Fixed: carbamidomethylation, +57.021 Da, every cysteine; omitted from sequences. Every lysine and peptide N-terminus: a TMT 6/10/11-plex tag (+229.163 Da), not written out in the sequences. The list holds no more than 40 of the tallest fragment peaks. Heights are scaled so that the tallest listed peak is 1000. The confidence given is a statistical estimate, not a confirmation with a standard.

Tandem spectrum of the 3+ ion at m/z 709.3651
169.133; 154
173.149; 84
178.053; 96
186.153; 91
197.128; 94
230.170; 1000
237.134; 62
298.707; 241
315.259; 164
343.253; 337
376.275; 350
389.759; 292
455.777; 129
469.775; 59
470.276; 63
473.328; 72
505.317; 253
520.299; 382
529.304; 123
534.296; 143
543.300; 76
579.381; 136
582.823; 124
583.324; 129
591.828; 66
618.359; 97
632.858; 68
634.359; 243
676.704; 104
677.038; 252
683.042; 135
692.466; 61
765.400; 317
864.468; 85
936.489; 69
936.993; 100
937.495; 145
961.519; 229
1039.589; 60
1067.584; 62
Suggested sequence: LPRLS[+79.9663]CEPVMEEK
Conf.: firm, 99%
Calculated mass: 2125.0718 Da
Matched intensity: 69%
Cleavages seen: 8 of 12
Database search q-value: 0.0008
Order taken from the database: P2-R3, L4-E7
Identified fragments:
| m/z | ion |
|---|---|
| 230.170 | intact tag |
| 376.275 | y1 |
| 343.253 | b1 |
| 765.400 | y4 |
| 389.759 | b5-98(2+) |
| 505.317 | y2 |
| 634.359 | y3 |
| 298.707 | b3(2+) |
| 961.519 | y6 |
| 315.259 | a1 |
| 169.133 | int PV-28 |
| 534.296 | b7-98(2+) |
| 579.381 | b3-17 |
| 583.324 | b8-98(2+) M+1 |
| 582.823 | b8-98(2+) |
| 676.704 | prec-98(3+) |
| 197.128 | int PV |
| 864.468 | y5 |
| 470.276 | b6-98(2+) M+1 |
| 1067.584 | b7-98 |
| 692.466 | b4-17 |
| 469.775 | b6-98(2+) |

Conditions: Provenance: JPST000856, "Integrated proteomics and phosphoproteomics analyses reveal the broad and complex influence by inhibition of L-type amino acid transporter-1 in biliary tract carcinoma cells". Species of origin: Homo sapiens. Cells treated with JPH203 for 1 day; proteins digested, TMT-labelled, phosphopeptides enriched by immobilized metal affinity chromatography (IMAC) or whole proteome analysed; fractionated; LC-MS/MS on Q Exactive with MS2-based TMT quantitation. The sample: strain: HuCCT1; material: biliary tract cancer cells; extract: IMAC phosphopeptide enrichment. Digestion of the proteins employed trypsin. MS used: Q Exactive.